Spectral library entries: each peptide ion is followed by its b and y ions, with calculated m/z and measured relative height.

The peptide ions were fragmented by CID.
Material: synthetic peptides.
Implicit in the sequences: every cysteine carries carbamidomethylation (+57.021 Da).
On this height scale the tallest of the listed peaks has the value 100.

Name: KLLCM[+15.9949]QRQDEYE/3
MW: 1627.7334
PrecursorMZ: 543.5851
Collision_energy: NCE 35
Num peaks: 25
242.186 1 b2
258.154 1 b4^2
311.124 7 y2
331.672 1 b5^2
355.270 1 b3
395.701 1 b6^2
420.180 1 y6^2
440.166 1 y3
473.752 1 b7^2
484.209 1 y7^2
515.301 1 b4
537.781 2 b8^2
555.193 1 y4
557.727 1 y8^2
595.294 2 b9^2
637.742 1 y9^2
659.816 40 b10^2
662.336 1 b5
683.252 1 y5
694.284 1 y10^2
741.347 100 b11^2
750.827 1 y11^2
790.395 1 b6
839.353 1 y6
967.412 1 y7

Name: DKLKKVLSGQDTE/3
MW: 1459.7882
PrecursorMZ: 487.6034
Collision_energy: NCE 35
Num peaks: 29
148.060 6 y1
243.158 1 b4^2
244.129 1 b2
249.108 4 y2
307.205 1 b5^2
356.739 2 b6^2
357.213 2 b3
364.135 1 y3
413.281 4 b7^2
456.797 2 b8^2
485.308 1 b4
492.194 1 y4
549.215 7 y5
549.338 7 b10^2
552.798 1 y10^2
606.851 28 b11^2
609.340 2 y11^2
613.403 1 b5
636.247 2 y6
657.375 100 b12^2
673.388 1 y12^2
712.472 1 b6
749.331 1 y7
825.556 1 b7
848.400 1 y8
912.588 1 b8
969.609 1 b9
1097.668 1 b10
1104.589 1 y10

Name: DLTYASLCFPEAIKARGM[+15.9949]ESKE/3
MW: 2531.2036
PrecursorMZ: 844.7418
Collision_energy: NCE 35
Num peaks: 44
276.155 1 y2
320.136 1 y5^2
330.166 4 b3
363.187 1 y3
462.216 1 y8^2
492.230 1 y4
493.229 1 b4
526.264 1 y9^2
564.266 5 b5
582.806 1 y10^2
618.324 2 y11^2
639.265 1 y5
651.298 3 b6
682.846 1 y12^2
696.287 2 y6
731.372 13 y13^2
764.383 2 b7
804.906 19 y14^2
805.400 19 b14^2
884.921 55 y15^2
923.425 2 y8
924.413 1 b8
941.464 32 y16^2
947.480 4 b17^2
984.979 100 y17^2
1020.498 91 y18^2
1020.998 91 b18^2
1051.520 1 y9
1071.482 2 b9
1085.519 4 b19^2
1102.030 52 y19^2
1129.035 1 b20^2
1152.554 29 y20^2
1164.604 1 y10
1168.534 1 b10
1193.083 2 b21^2
1235.641 1 y11
1297.577 1 b11
1364.684 1 y12
1368.614 1 b12
1461.737 1 y13
1481.698 1 b13
1608.805 1 y14
1609.793 1 b14

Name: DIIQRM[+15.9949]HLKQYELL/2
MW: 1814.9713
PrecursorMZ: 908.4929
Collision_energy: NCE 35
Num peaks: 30
342.202 2 b3
374.229 1 y3
455.732 2 b7^2
470.261 2 b4
512.274 3 b8^2
522.298 1 y8^2
537.292 3 y4
576.321 6 b9^2
626.362 11 b5
640.351 10 b10^2
665.350 12 y5
721.882 25 b11^2
737.895 4 y11^2
773.397 9 b6
786.404 66 b12^2
793.445 44 y6
794.437 23 y12^2
842.946 100 b13^2
850.979 84 y13^2
910.456 2 b7
1023.540 42 b8
1043.588 9 y8
1151.635 32 b9
1190.624 5 y9
1279.694 8 b10
1346.725 2 y10
1442.757 1 b11
1474.783 2 y11
1571.800 1 b12
1587.868 1 y12

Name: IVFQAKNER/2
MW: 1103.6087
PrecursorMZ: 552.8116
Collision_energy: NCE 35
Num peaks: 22
175.119 8 y1
213.160 8 b2
304.162 2 y2
309.172 1 y5^2
344.213 1 b6^2
360.228 2 b3
373.201 5 y6^2
401.235 1 b7^2
418.204 14 y3
446.735 100 y7^2
465.756 1 b8^2
488.287 5 b4
496.270 24 y8^2
546.299 16 y4
559.324 2 b5
617.337 22 y5
687.419 3 b6
745.395 17 y6
801.462 2 b7
892.464 31 y7
930.504 10 b8
991.532 1 y8

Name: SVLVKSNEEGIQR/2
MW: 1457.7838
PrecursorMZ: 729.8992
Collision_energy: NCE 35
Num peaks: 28
300.192 27 b3
303.178 4 y2
399.260 12 b4
416.262 2 y3
423.209 1 y7^2
429.240 1 b8^2
466.725 1 y8^2
473.283 19 y4
493.761 1 b9^2
522.272 2 b10^2
527.355 3 b5
530.773 27 y9^2
580.307 24 y10^2
602.326 15 y5
614.387 7 b6
636.849 39 y11^2
686.383 3 y12^2
731.368 1 y6
845.411 17 y7
857.473 8 b8
932.443 100 y8
986.515 6 b9
1043.537 5 b10
1060.538 47 y9
1156.621 3 b11
1159.607 12 y10
1272.691 3 y11
1284.679 3 b12

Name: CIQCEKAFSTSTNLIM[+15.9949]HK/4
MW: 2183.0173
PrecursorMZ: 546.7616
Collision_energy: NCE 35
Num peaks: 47
182.102 1 y4^3
216.107 3 y3^2
272.649 4 y4^2
274.122 6 b2
284.172 8 y2
291.493 1 y7^3
329.191 4 y5^2
354.187 4 y9^3
383.197 5 y10^3
386.213 6 y6^2
402.181 10 b3
410.178 2 b6^2
431.207 18 y3
432.220 14 y11^3
436.737 10 y7^2
480.253 19 y8^2
498.598 13 y13^3
519.231 20 b8^2
530.776 38 y9^2
541.612 4 y14^3
562.211 6 b4
574.292 30 y10^2
594.955 33 y15^3
613.271 6 b10^2
637.641 100 y16^3
647.827 19 y11^2
656.787 6 b11^2
657.375 12 y5
679.978 8 b17^3
683.345 13 y12^2
691.254 6 b5
707.310 3 b12^2
747.393 7 y13^2
764.332 7 b13^2
771.418 17 y6
819.349 5 b6
820.874 4 b14^2
872.466 2 y7
877.416 2 b15^2
890.386 5 b7
891.929 3 y15^2
959.498 3 y8
1019.463 1 b17^2
1037.454 2 b8
1060.546 1 y9
1124.486 1 b9
1147.578 1 y10